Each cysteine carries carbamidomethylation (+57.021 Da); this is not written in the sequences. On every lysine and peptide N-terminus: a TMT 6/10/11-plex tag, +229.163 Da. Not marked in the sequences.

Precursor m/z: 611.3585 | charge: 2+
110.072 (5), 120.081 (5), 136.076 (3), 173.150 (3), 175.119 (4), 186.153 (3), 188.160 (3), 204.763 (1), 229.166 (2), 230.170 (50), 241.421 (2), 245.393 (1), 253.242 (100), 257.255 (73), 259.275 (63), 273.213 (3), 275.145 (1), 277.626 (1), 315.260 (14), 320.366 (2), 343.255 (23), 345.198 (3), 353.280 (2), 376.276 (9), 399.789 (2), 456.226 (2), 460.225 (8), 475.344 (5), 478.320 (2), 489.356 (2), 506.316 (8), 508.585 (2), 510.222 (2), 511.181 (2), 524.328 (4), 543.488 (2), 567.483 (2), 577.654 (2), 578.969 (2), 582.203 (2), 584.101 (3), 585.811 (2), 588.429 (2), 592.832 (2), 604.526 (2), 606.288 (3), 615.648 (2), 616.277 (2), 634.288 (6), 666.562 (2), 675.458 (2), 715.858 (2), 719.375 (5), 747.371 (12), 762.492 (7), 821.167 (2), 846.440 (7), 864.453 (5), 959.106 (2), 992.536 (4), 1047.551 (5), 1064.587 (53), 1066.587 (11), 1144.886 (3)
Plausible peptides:
#1 DDSSLVK	90%
Calculated mass: 1220.7018 Da
Explained intensity: 21%
Fragment matches:
intact tag 230.170
b1+ 345.198
y1+ 376.276
b2+ 460.225
y2+ 475.344
y3+ 588.429
b4-H2O+ 616.277
b4+ 634.288
y4+ 675.458
a5+ 719.375
b5+ 747.371
y5+ 762.492
b6+ 846.440

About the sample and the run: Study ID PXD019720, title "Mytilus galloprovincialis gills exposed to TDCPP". The specimen is from Mytilus galloprovincialis. The sample: run type: fraction series; material: gills; mixed conditions: control, solvent control (acetone) and TDCPP 10 µg/L at 7 and 28 days; extract: high pH reversed-phase peptide fraction; fraction: fraction 3. Proteins were proteolysed with trypsin. Instrument | LTQ Orbitrap Elite.